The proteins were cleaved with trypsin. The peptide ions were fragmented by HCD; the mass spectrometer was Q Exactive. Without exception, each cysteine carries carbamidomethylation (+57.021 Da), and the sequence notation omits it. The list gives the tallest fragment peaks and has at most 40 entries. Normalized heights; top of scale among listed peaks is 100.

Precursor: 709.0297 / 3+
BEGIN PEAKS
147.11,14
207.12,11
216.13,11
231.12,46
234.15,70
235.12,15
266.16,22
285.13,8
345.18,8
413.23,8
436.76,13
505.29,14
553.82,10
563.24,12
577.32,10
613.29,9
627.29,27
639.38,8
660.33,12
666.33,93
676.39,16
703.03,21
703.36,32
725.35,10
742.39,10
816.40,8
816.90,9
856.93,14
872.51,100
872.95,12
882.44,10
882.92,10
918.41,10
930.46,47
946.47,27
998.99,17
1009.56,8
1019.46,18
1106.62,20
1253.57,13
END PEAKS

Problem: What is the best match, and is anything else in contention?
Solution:
1. KHFNDFETPHPVVTIESK, probability 99%

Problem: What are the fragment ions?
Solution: 147.11 is y1; 207.12 is internal PH-CO; 216.13 is y2-H2O; 234.15 is y2; 235.12 is internal PH; 266.16 is b2; 285.13 is internal HF; 345.18 is y3-H2O; 413.23 is b3; 436.76 is y8(2+); 505.29 is y9(2+); 553.82 is y10(2+); 577.32 is y5; 627.29 is b10(2+); 639.38 is internal PVVTIE; 666.33 is y17(3+); 676.39 is y6; 703.03 is prec-H2O(3+); 703.36 is prec-NH3(3+); 725.35 is b12(2+); 742.39 is y13(2+); 816.40 is b14-H2O(2+); 816.90 is b14-NH3(2+); 856.93 is y15(2+); 872.51 is y8; 918.41 is b7; 930.46 is y16(2+); 946.47 is b16(2+); 998.99 is y17(2+); 1009.56 is y9; 1019.46 is b8; 1106.62 is y10; 1253.57 is b10